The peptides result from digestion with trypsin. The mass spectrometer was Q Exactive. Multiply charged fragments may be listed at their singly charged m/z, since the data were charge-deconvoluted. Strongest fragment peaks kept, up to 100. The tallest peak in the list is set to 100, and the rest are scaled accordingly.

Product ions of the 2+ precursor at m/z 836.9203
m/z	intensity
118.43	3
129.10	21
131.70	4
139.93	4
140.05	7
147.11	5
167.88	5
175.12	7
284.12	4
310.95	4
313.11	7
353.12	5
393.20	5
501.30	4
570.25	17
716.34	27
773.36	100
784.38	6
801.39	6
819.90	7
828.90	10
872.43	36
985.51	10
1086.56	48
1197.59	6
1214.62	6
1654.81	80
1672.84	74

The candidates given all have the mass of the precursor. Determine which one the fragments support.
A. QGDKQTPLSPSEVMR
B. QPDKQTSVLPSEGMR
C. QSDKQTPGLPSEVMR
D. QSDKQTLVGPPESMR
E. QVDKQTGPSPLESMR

Answer: D

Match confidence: firm, 99%
Fragment matches:
m/z 175.12: y1
m/z 313.11: b3-H2O
m/z 393.20: y3
m/z 570.25: b5-NH3
m/z 716.34: y6
m/z 773.36: y7
m/z 784.38: b7-NH3
m/z 872.43: y8
m/z 985.51: y9
m/z 1086.56: y10
m/z 1197.59: y11-NH3
m/z 1214.62: y11